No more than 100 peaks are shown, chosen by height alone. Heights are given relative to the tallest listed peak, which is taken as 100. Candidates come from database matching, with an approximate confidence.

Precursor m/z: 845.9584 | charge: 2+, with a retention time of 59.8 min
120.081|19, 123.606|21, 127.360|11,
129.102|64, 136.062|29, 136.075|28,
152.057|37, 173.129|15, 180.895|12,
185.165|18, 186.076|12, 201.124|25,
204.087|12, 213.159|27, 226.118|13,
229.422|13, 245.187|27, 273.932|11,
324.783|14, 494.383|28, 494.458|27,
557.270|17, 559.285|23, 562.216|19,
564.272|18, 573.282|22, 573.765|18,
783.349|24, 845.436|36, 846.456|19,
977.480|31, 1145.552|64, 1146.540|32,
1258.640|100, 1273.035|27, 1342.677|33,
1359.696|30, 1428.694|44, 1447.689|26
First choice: IVSDYQRDPAITSIL - very likely, 90%
Molecular formula: C75H123N19O25
Explained intensity: 46%
Cleavages seen: 6 of 14
Taxon: Homo sapiens
Order taken from the database: I1-V2, S3-D8, P9-A10
Fragment matches: b11 (1258.640) | b10 (1145.552) | b13-H2O (1428.694) | b12-NH3 (1342.677) | b8 (977.480) | b12 (1359.696) | immonium Y (136.075) | y2 (245.187) | b2 (213.159) | int SI (201.124) | b10²⁺ (573.282) | a2 (185.165) | b10-H2O²⁺ (564.272) | int SI-CO (173.129)

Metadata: Sample source (organism): Homo sapiens. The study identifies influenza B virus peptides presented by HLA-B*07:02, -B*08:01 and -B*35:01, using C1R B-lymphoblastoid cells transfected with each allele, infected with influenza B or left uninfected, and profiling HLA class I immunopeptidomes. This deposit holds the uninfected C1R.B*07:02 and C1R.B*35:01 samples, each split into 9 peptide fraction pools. Conditions of this sample: strain: C1R.B*35:01; material: B-lymphoblastoid cells; genotype: transfected with HLA-B*35:01; treatment: uninfected; extract: HLA class I peptides immunopurified with W6/32 antibody; fraction: pool 8. Peptides analyzed as is, no protease digest. Note that the instrument was Q Exactive.